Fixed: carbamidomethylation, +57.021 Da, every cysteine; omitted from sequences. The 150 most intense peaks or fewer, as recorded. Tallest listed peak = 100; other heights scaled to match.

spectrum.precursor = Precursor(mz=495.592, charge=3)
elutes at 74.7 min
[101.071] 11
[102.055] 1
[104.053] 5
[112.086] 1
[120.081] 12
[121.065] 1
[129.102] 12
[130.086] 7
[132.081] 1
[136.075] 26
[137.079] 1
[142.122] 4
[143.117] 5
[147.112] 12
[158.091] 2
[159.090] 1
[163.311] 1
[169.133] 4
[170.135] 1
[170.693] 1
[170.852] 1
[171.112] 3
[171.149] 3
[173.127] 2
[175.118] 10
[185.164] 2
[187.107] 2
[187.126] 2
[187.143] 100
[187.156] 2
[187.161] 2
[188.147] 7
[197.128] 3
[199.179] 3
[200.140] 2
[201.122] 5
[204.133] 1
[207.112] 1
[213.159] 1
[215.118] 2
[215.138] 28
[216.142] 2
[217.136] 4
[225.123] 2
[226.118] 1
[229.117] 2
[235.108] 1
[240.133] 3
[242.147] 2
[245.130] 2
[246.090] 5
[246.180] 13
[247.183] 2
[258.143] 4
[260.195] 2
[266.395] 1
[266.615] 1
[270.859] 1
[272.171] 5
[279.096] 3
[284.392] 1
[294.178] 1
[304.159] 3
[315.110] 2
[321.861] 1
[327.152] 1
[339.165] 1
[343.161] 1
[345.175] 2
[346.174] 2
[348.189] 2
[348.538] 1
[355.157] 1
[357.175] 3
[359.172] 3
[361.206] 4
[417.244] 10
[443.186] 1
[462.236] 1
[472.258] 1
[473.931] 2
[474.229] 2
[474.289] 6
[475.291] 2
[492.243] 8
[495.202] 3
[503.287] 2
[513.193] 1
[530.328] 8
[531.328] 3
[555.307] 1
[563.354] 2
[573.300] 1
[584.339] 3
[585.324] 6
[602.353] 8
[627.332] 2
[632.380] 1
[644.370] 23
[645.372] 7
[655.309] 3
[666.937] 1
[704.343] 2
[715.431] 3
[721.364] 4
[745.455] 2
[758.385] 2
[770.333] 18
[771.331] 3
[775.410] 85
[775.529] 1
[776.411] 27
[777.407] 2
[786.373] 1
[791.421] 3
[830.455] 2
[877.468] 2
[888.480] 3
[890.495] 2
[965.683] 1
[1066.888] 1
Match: KESFYDLQLDVK (confidence 99%)
Monoisotopic mass: 1483.7559 Da | Matched intensity: 27% | Bonds covered: 10 of 11 | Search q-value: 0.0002 | Measured neutral mass: 1483.754 Da | Stretches of unproven order: K1-E2
Peak assignments:
147.112: y(1)
246.180: y(2)
361.206: y(3)
474.289: y(4)
602.353: y(5)
715.431: y(6)
830.455: y(7)
258.143: b(2)
345.175: b(3)
492.243: b(4)
655.309: b(5)
770.333: b(6)
129.102: y(1)-H2O
130.086: y(1)-NH3
584.339: y(5)-H2O
585.324: y(5)-NH3
240.133: b(2)-H2O
474.229: b(4)-H2O
357.175: internal DLQ
513.193: internal SFYD
101.071: imm Q
102.055: imm E
120.081: imm F
136.075: imm Y
137.079: imm Y M+1
247.183: y(2) M+1
475.291: y(4) M+1
771.331: b(6) M+1

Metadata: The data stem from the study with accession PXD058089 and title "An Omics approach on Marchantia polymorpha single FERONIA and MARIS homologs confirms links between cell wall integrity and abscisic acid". Source organism: Marchantia polymorpha. The study compares Marchantia polymorpha knock-down mutants of the FERONIA homolog (Mpfer-1) and the MARIS homolog (Mpmri-1) with wild-type Tak-1 and Tak-2 by transcriptomics and proteomics. It asks how these cell wall integrity components regulate defense and abscisic acid responses. Thalli with rhizoids ground, urea/DTT extraction, chloroform-methanol precipitation, trypsin digest; pooled library SCX StageTip fractionation; EASY-nLC 1200 C18 nanoLC, Q Exactive Plus, data-dependent Top15 HCD. Conditions of this sample: run type: fraction series; material: thallus with rhizoids; pooled conditions: Tak-1, Tak-2, Mpfer-1, Mpmri-1; extract: strong cation exchange fractionation; fraction: SCX fraction 7. Proteolysis: trypsin. The instrument in this experiment was Q Exactive Plus; ions were fragmented by HCD.